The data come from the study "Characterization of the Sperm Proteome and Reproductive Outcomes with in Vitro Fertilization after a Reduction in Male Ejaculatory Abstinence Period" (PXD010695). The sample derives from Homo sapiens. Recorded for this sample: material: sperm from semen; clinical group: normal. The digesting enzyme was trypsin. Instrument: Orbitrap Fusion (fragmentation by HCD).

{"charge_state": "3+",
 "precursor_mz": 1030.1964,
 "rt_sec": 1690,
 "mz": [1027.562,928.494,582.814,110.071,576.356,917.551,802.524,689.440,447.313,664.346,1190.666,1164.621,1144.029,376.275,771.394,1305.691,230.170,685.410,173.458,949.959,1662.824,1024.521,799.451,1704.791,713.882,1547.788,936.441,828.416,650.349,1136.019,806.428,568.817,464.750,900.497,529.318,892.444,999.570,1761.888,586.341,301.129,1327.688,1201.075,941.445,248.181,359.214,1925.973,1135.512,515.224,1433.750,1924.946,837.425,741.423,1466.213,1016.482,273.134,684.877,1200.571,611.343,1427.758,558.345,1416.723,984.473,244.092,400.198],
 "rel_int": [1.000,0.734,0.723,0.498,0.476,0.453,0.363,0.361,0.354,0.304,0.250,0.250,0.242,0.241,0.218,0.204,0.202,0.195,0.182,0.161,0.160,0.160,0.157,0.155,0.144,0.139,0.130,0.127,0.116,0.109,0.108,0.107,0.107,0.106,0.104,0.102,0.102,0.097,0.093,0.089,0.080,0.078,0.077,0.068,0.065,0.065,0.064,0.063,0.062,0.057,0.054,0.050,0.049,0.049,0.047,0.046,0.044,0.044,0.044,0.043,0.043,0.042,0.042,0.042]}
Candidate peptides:
- [TMT6plex]-EGLGVNEVHYVDNQDC[Carbamidomethyl]IDLIEAK[TMT6plex] (99%)
Calculated mass: 3087.5589 Da
Matched intensity: 87%
Protein match: Unconventional myosin-VI (MYO6, Q9UM54)
Location: 499-521
Protein's organism: Homo sapiens
Precursor neutral mass: 3087.567 Da
Residues the ladder does not order: G2-L3, C16-I17
Peak annotations: 110.071 immonium H | 230.170 whole tag | 244.092 internal NE | 273.134 internal HY-CO | 301.129 internal HY | 359.214 b1 | 376.275 y1 | 400.198 internal VHY | 447.313 y2 | 515.224 internal HYVD | 529.318 b3 | 558.345 y3-H2O | 576.356 y3 | 582.814 b9^2 | 586.341 b4 | 664.346 b10^2 | 685.410 b5 | 689.440 y4 | 713.882 b11^2 | 771.394 b12^2 | 799.451 b6 | 802.524 y5 | 828.416 b13^2 | 892.444 b14^2 | 900.497 a7 | 917.551 y6 | 928.494 b7 | 941.445 b15-NH3^2 | 949.959 b15^2 | 999.570 a8 | 1024.521 prec-NH3^3 | 1027.562 b8 | 1135.512 b18-NH3^2 | 1136.019 b18-NH3^2 M+1 | 1144.029 b18^2 | 1164.621 b9 | 1190.666 y8 | 1200.571 b19^2 | 1201.075 b19^2 M+1 | 1305.691 y9 | 1327.688 b10 | 1416.723 y10-NH3 | 1433.750 y10 | 1547.788 y11 | 1662.824 y12 | 1761.888 y13 | 1924.946 y14